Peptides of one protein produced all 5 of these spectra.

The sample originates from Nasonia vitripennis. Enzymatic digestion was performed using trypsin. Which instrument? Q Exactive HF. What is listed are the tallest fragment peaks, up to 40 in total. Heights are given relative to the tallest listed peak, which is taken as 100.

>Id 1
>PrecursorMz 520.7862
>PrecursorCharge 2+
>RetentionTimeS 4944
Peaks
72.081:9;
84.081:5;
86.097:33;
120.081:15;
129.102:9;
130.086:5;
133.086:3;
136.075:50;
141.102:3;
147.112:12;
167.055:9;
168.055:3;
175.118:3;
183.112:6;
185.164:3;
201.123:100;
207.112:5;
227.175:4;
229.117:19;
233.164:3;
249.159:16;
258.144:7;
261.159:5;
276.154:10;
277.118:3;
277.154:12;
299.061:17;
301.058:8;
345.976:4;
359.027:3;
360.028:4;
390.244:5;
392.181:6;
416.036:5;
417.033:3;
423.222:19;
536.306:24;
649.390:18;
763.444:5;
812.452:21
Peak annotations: 147.11 y1 +K, 276.15 y2 +E, 423.22 y3 +F, 536.31 y4 +L, 649.39 y5 +I, 812.45 y6 +Y, 229.12 b2 +DL, 392.18 b3 +Y, 129.10 y1-H2O, 130.09 y1-NH3, 258.14 y2-H2O, 201.12 a2, 227.18 internal IL, 233.16 internal LF-CO, 249.16 internal LY-CO, 261.16 internal LF, 277.12 internal FE, 277.15 internal LY, 84.08 imm(K-NH3), 86.10 imm(L/I), 120.08 imm(F), 136.08 imm(Y)
Call: DLYILFEK [99%]

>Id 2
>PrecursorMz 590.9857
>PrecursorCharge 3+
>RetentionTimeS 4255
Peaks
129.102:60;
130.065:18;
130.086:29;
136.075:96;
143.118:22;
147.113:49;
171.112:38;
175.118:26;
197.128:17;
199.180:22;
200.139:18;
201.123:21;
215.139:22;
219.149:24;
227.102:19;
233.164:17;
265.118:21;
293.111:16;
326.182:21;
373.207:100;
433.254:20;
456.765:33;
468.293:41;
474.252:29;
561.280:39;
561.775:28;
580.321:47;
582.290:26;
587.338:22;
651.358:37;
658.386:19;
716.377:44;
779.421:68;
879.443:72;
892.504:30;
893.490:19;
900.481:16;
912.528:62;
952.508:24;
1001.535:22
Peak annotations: 147.11 y1 +K, 373.21 y3 +PE, 474.25 y4 +T, 587.34 y5 +L, 716.38 y6 +E, 879.44 y7 +Y, 433.25 b4, 580.32 b5 +F, 651.36 b6 +A, 326.18 b6++, 779.42 b7 +Q, 892.50 b8 +L, 129.10 y1-H2O, 130.09 y1-NH3, 197.13 internal PV, 215.14 internal LT, 227.10 internal PE, 265.12 internal YE-CO, 293.11 internal YE, 136.08 imm(Y)
Call: HPVVFAQLYELTPEK [99%]

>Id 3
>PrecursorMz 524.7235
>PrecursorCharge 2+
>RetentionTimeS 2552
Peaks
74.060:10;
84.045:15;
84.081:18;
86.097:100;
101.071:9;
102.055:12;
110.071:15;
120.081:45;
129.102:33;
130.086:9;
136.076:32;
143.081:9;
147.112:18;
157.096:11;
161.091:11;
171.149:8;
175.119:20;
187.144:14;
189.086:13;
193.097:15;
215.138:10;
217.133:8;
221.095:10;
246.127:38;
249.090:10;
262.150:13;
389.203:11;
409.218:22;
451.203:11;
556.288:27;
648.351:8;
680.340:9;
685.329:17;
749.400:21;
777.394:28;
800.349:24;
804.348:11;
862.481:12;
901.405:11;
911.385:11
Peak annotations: 175.12 y1 +R, 262.15 y2 +S, 409.22 y3 +F, 556.29 y4 +F, 685.33 y5 +E, 800.35 y6 +D, 901.41 y7 +T, 451.20 y7++, 249.09 b2 +M[Oxidation]T, 221.10 a2, 74.06 imm(T), 84.05 imm(E-H2O), 102.06 imm(E), 120.08 imm(F)
Call: M[Oxidation]TDEFFSR [99%]

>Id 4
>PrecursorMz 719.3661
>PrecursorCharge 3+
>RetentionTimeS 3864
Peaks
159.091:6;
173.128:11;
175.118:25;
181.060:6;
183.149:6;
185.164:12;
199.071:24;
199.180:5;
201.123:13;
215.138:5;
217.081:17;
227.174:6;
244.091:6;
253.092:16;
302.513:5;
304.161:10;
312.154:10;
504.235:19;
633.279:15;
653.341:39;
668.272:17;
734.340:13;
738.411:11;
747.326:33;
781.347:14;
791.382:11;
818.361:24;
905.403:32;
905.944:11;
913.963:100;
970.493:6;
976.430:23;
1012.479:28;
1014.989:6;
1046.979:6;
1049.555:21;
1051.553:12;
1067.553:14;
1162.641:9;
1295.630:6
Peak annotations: 175.12 y1 +R, 304.16 y2 +E, 504.24 y4 +AE, 633.28 y5 +E, 747.33 y6 +N, 818.36 y7 +A, 905.40 y8 +S, 976.43 y9 +A, 913.96 y16++, 970.49 y17++ +L, 217.08 b2 +ES, 199.07 b2-H2O, 312.15 b3-H2O, 1049.56 b9-H2O, 1162.64 b10-H2O, 173.13 internal SL-CO, 199.18 internal LL-CO, 201.12 internal SL, 227.17 internal LL, 244.09 internal NE, 738.41 internal PLLREE
Call: ESLPLLREEIASANEAEER [99%]

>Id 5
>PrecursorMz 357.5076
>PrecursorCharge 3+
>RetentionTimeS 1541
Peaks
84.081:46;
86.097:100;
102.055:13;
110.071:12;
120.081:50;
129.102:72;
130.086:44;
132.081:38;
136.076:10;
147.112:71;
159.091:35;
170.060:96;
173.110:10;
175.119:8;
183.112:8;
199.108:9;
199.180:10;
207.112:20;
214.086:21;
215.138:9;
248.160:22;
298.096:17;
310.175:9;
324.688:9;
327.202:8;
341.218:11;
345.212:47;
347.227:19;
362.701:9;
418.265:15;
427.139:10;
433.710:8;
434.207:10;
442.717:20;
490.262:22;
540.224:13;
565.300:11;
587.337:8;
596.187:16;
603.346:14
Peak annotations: 147.11 y1 +K, 248.16 y2 +T, 345.21 y3 +P, 173.11 y3++, 587.34 y5 +EL, 362.70 y6++ +H, 442.72 y7++ +C[Carbamidomethyl], 129.10 y1-H2O, 130.09 y1-NH3, 327.20 y3-H2O, 433.71 y7-H2O++, 434.21 y7-NH3++, 199.11 internal PT, 298.10 internal C[Carbamidomethyl]H, 427.14 internal C[Carbamidomethyl]HE, 540.22 internal C[Carbamidomethyl]HEL, 84.08 imm(K-NH3), 86.10 imm(L/I), 102.06 imm(E), 110.07 imm(H), 159.09 imm(W)
Call: WC[Carbamidomethyl]HELPTK [99%]

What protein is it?
Uncharacterized protein (A0A7M7TCT7).

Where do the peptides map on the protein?
HPVVFAQLYELTPEK (271-285), ESLPLLREEIASANEAEER (425-443), DLYILFEK (479-486), MTDEFFSR (645-652), WCHELPTK (740-747).

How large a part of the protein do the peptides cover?
In residues: 58 of 1246, or 5%.